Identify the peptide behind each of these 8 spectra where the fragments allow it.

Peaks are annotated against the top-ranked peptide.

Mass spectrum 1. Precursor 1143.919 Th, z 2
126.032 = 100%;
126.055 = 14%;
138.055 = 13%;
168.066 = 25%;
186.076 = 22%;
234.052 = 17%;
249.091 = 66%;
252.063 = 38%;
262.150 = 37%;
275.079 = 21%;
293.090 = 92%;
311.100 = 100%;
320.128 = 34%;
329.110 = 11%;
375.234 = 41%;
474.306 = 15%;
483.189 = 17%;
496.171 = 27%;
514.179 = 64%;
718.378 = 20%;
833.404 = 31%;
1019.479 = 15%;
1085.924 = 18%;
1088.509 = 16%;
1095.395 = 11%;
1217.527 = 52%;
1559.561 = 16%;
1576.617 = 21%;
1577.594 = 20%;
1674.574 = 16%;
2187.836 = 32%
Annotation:
249.09	b2
262.15	y2
320.13	b3
375.23	y3
474.31	y4
483.19	b4
718.38	y6
833.40	y7
1019.48	y9
1217.53	y11-98
1559.56	y13
1576.62	y14-98
1674.57	y14
Assignment: M(ox)TAYEDDEES(ph)GEDEDVLSR at M+1
Est. probability: 99%
Formula: C87H133N22O46PS
Taxon: Exaiptasia diaphana
Precursor neutral mass: 2285.823 Da (M+1 peak)
Order not shown by the fragments: M1-T2, D7-S10, G11-E12, E14-D15, S18-R19

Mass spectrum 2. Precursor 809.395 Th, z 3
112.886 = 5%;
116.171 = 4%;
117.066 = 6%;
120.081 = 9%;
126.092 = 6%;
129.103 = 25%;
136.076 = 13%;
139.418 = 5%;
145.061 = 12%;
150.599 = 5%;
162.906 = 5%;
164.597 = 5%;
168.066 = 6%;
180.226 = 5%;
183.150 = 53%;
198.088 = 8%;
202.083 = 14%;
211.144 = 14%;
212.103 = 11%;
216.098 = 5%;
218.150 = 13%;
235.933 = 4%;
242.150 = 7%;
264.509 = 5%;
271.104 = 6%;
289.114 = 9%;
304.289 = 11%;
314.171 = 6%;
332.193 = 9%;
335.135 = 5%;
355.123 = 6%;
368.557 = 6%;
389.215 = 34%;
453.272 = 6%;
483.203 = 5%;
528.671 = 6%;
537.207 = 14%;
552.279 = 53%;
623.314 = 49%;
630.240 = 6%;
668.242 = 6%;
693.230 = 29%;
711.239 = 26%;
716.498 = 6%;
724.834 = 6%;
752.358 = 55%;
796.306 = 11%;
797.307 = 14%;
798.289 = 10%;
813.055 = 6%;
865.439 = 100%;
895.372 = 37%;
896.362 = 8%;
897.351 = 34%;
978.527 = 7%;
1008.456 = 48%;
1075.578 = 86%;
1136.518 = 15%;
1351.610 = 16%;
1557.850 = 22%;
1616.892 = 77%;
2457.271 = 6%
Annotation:
117.07	a2
129.10	y1-18
136.08	imm(Y)
145.06	b2
183.15	internal PI-28
198.09	internal TN-18
202.08	b3
211.14	internal PI
212.10	internal NP
216.10	internal TN
218.15	y2
242.15	internal IQ
271.10	b4-18
289.11	b4
314.17	internal LEA
332.19	y3
335.14	internal YGN
389.22	y4
453.27	internal PILE
552.28	y5
623.31	y6
668.24	b7
752.36	y7
796.31	b8
865.44	y8
895.37	b9
978.53	y9
1008.46	b10
1075.58	y10
1136.52	b11
1351.61	b13
Assignment: SGGSLEDQVIQTNPILEAYGNAK and a sodium ion in place of a proton (+21.982 Da), position not fixed by the fragments
Est. probability: 90%
Precursor neutral mass: 2425.163 Da

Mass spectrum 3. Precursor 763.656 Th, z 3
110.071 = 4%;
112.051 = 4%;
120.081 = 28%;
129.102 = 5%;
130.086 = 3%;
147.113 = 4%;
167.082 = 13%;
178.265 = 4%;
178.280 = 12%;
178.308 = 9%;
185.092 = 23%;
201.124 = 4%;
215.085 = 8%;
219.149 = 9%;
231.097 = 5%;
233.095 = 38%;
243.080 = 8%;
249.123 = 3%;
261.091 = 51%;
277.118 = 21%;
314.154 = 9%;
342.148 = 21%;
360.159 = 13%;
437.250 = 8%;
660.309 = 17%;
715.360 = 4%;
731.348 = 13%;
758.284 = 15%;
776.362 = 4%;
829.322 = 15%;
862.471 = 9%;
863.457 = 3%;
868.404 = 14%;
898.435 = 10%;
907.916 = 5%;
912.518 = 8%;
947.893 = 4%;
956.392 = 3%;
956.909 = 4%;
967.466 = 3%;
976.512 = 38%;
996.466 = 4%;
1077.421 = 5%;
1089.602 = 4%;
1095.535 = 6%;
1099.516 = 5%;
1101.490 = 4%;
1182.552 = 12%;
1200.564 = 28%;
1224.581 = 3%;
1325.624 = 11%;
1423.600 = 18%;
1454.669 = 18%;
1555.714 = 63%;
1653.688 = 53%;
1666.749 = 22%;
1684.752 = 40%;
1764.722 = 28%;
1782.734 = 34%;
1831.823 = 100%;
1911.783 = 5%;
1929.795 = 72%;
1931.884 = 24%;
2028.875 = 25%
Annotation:
110.07	imm(H)
120.08	imm(F)
231.10	internal ET
233.10	a2
243.08	b2-18
249.12	internal FE-28
261.09	b2
277.12	internal FE
342.15	b3-18
360.16	b3
660.31	y6-98
731.35	y7-98
758.28	y6
829.32	y7
868.40	y8-98
956.39	y16-18^2
996.47	y9-98
1077.42	y9-17
1095.54	y10-98
1224.58	y11-98
1325.62	y12-98
1423.60	y12
1454.67	y13-98
1555.71	y14-98
1653.69	y14
1684.75	y15-98
1764.72	y15-18
1782.73	y15
1831.82	y16-98
1911.78	y16-18
1929.80	y16
2028.88	y17
Assignment: EMVFETETEVQHAPRGS(ph)FD
Est. probability: 99%
Formula: C95H142N25O37PS
Taxon: Exaiptasia diaphana
Precursor neutral mass: 2287.946 Da
Peptide ends: one end was not made by the enzyme
Order not shown by the fragments: E1-M2, T6-E7, T8-H12, P14-D19

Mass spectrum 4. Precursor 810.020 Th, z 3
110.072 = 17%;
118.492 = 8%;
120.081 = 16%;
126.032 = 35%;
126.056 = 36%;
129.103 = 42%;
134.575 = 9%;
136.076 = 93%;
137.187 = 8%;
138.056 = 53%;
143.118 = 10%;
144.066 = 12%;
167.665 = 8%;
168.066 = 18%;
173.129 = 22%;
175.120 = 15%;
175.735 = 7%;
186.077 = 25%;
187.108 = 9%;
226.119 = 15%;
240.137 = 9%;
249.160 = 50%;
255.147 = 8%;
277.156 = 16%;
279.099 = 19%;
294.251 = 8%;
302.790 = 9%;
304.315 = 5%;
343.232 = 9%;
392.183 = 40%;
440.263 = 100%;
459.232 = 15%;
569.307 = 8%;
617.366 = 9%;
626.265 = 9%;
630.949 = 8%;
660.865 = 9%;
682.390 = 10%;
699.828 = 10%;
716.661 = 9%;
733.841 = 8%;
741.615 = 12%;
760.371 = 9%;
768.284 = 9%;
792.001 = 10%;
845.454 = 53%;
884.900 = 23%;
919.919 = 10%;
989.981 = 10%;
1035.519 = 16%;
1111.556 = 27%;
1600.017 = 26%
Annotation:
110.07	imm(H)
136.08	imm(Y)
175.12	y1
249.16	a2
255.15	y2-17
277.16	b2
279.10	internal YD
392.18	b3
440.26	y4
569.31	y5
682.39	y6
845.45	y7
919.92	y16-98^2
1111.56	y9
Assignment: IYDVALS(ph)DDEDHEYIEPAPR at M+1
Est. probability: 90%
Formula: C103H152N25O41P
Taxon: Exaiptasia diaphana
Precursor neutral mass: 2427.038 Da (M+1 peak)
Order not shown by the fragments: I1-Y2, V4-D11, H12-E13, P17-P19

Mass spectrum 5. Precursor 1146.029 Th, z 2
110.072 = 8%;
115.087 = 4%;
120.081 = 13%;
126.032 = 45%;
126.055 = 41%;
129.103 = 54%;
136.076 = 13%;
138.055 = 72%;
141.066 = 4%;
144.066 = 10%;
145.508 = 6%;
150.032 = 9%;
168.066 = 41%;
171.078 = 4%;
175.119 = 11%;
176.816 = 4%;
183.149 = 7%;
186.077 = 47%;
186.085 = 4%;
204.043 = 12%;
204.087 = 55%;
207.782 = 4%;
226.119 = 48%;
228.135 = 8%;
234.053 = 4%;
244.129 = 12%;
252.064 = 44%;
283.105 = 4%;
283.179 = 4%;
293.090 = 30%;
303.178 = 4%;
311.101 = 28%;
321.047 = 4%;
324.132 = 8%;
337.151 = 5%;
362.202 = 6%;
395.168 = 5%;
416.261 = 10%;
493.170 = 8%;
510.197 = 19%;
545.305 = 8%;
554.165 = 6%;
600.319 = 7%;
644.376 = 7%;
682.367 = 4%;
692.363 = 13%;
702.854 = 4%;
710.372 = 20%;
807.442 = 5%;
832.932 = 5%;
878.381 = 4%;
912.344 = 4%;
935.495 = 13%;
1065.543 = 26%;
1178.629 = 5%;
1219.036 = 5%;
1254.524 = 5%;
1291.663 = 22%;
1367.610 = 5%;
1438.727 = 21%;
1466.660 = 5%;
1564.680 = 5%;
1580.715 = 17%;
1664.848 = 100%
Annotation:
120.08	imm(F)
136.08	imm(Y)
175.12	y1
303.18	y2
416.26	y3
545.31	y4
644.38	y5
807.44	y6
832.93	y13^2
935.50	y7
1291.66	y10
1438.73	y11
1664.85	y13
Assignment: S(ph)SNAADPQ(deam)FNLEQYVELQR at M+1
Est. probability: 60%
Next best: S(ph)SNAADPQFNLEQYVELQR at M+2 - 10%
The extra dalton could be deamidation or an isotope peak.
Precursor neutral mass: 2290.043 Da (M+1 peak)

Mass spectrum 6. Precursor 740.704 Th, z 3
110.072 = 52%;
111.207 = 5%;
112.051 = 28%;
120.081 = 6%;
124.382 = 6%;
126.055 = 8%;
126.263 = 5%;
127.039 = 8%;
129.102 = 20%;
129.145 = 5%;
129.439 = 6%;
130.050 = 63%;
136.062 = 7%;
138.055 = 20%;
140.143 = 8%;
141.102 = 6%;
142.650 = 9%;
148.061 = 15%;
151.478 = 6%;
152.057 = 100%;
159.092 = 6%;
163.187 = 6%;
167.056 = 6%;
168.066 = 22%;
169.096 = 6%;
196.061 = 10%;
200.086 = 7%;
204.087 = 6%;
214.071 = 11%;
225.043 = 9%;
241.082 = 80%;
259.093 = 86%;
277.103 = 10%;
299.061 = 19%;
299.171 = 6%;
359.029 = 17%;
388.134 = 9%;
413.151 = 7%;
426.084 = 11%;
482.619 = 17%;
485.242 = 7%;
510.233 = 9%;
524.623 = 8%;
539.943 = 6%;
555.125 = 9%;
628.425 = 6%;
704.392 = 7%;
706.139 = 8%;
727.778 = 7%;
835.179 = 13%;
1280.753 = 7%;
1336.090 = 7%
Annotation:
129.10	y1-18
241.08	b2-18
259.09	b2
Assignment: EENQVKRMSSADLLNDELK at M+1
Est. probability: 45%
Precursor neutral mass: 2219.090 Da (M+1 peak)

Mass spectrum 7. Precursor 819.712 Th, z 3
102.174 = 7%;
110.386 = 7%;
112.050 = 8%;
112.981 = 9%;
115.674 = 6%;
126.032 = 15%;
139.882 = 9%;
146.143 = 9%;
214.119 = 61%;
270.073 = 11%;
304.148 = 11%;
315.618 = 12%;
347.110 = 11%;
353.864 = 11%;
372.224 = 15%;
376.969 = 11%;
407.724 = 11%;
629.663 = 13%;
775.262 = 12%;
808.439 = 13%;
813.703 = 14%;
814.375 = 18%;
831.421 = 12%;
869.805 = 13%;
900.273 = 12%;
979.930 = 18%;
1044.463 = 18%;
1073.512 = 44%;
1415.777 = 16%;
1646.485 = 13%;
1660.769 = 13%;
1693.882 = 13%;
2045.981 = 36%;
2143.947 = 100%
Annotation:
214.12	b2
372.22	y3
813.70	precursor-17^3
814.38	y6
979.93	y18^2
2143.95	y21
Assignment: VNVGGASNTDGPSRGSGEY(ph)AKPQK at M+1
Est. probability: 40%
Next best: VNVGGASNTDGPSRGS(ph)GEYAKPQK at M+1 - 5%; VNVGGASNTDGPS(ph)RGSGEYAKPQK at M+1 - 5%
These differ only in where the modification sits.
Precursor neutral mass: 2456.114 Da (M+1 peak)

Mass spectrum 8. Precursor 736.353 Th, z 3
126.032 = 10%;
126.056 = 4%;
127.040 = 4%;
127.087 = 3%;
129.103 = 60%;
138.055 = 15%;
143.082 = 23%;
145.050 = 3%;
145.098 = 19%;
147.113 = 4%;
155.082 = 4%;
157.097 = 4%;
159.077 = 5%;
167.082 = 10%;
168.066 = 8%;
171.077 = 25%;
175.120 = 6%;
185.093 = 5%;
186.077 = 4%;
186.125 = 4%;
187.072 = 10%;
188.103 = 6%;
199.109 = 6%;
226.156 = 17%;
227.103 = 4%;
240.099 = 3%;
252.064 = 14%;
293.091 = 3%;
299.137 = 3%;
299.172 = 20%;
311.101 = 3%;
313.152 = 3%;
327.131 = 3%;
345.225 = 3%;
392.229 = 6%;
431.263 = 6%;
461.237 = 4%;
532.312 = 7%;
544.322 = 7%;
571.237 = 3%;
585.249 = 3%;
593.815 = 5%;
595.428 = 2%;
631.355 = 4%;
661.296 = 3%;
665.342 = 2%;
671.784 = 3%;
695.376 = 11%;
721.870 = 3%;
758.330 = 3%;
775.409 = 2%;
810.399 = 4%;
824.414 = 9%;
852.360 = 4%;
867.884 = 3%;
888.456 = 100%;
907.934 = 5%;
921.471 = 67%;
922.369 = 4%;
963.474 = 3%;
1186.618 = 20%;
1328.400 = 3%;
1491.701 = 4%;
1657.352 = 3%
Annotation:
129.10	y1-18
147.11	y1
226.16	b2
392.23	b4-98
431.26	y4
461.24	y8^2
532.31	y5
571.24	internal PSEQE
695.38	y6
810.40	y14^2
824.41	y7
921.47	y8
1491.70	y13
Assignment: KPPS(ph)PKPSEQEPEYTGNIK at M+1
Est. probability: 99%
Formula: C94H149N24O35P
Precursor neutral mass: 2206.037 Da (M+1 peak)
Order not shown by the fragments: K1-P2, P3-P5, P7-E11, G16-I18

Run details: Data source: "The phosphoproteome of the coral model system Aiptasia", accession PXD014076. Source species: Exaiptasia diaphana. Protein digestion was performed with trypsin. Note that fragments of known charge are reported as if singly charged.